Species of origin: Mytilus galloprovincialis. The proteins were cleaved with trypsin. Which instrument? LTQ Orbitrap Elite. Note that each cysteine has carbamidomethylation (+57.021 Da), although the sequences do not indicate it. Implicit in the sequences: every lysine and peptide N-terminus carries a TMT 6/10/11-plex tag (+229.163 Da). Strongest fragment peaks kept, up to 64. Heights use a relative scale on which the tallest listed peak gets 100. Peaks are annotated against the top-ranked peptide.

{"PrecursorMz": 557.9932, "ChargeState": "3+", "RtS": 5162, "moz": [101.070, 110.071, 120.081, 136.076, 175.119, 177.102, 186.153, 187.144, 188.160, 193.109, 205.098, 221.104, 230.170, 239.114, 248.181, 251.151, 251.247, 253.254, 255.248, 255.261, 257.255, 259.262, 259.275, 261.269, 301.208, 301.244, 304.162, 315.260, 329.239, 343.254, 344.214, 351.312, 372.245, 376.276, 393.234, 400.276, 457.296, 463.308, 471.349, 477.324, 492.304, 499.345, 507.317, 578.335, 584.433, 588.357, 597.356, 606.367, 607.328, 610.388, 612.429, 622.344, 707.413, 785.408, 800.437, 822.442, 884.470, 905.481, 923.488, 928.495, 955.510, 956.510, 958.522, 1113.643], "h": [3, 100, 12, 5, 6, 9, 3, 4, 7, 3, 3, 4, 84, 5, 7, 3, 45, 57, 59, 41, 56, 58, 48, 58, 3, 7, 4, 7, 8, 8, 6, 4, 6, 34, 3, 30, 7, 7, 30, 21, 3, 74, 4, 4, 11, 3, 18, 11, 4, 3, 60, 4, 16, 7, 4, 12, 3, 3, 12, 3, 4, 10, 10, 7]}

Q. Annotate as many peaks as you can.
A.
* 110.07 = immonium H
* 230.17 = intact tag
* 315.26 = a1
* 343.25 = b1
* 376.28 = y1
* 400.28 = b2
* 471.35 = a3
* 477.32 = y2
* 499.35 = b3
* 584.43 = a4
* 588.36 = y3-H2O
* 606.37 = y3
* 612.43 = b4
* 707.41 = y4
* 822.44 = y5
* 905.48 = y6-H2O
* 923.49 = y6

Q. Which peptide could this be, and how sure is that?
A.
1. IGVLHTDTETK [very high, 99%]

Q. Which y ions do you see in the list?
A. y1, y2, y3, y4, y5 and y6.